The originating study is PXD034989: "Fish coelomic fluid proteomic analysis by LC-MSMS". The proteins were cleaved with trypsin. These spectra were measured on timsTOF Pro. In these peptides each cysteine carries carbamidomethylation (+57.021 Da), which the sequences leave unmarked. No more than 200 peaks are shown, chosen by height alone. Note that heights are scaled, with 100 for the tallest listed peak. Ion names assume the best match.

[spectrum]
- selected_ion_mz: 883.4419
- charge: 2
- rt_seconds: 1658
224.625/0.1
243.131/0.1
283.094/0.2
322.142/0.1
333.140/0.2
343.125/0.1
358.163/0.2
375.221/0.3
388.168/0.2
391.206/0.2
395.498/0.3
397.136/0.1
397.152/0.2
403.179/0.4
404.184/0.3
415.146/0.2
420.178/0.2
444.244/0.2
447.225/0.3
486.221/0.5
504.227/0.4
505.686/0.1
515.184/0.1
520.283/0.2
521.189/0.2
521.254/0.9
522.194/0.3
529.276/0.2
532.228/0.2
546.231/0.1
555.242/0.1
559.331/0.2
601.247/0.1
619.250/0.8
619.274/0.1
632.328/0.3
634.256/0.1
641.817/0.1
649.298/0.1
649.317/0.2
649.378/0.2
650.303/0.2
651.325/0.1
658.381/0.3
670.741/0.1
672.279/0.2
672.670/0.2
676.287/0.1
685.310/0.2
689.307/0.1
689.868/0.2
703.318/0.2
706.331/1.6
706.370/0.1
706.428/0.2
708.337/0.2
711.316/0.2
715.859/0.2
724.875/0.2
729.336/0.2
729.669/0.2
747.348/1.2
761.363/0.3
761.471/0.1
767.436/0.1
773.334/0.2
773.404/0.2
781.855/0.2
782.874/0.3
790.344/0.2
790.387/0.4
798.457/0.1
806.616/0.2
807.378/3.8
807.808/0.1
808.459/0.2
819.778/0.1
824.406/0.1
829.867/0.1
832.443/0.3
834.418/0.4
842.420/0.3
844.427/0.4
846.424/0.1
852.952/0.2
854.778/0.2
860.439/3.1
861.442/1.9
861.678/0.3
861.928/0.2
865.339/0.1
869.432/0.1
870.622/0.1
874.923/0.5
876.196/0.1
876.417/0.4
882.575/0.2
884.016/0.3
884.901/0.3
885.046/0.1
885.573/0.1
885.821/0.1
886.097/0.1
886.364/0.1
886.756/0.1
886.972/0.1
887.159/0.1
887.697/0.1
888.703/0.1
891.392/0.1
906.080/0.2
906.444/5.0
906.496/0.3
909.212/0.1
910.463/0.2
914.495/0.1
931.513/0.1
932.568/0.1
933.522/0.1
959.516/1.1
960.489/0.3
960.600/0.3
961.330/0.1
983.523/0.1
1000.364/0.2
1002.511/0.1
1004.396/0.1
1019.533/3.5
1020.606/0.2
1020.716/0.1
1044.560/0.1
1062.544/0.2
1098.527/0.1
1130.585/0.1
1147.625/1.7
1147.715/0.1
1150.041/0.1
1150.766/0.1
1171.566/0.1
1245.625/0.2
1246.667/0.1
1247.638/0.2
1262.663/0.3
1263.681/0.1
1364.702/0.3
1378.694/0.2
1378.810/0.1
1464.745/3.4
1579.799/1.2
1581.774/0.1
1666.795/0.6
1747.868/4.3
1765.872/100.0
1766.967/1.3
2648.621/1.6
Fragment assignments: 521.254 y(4), 649.317 y(5), 706.331 y(6), 807.378 y(7), 906.444 y(8), 1019.533 y(9), 1147.625 y(10), 1262.663 y(11), 1464.745 y(13), 1579.799 y(14), 790.387 y(14)^2, 1666.795 y(15), 403.179 b(4), 504.227 b(5), 619.250 b(6), 747.348 b(7), 860.439 b(8), 959.516 b(9), 1245.625 b(12), 689.307 y(6)-NH3, 790.344 y(7)-NH3, 1002.511 y(9)-NH3, 1130.585 y(10)-NH3, 486.221 b(5)-H2O, 601.247 b(6)-H2O, 729.336 b(7)-H2O, 842.420 b(8)-H2O, 832.443 a(8), 931.513 a(9), 874.923 precursor-NH3^2, 1765.872 precursor, 861.442 b(8) iso1
Peptide: VSDTTDKIVTGQMQSR
Probability: 90%
Not ruled out: none close
PTMs: none; Molecular formula: C71H124N22O28S; Precursor mass error: +0.9 ppm; Backbone bonds with an ion: 12 of 15; Precursor neutral mass: 1764.869 Da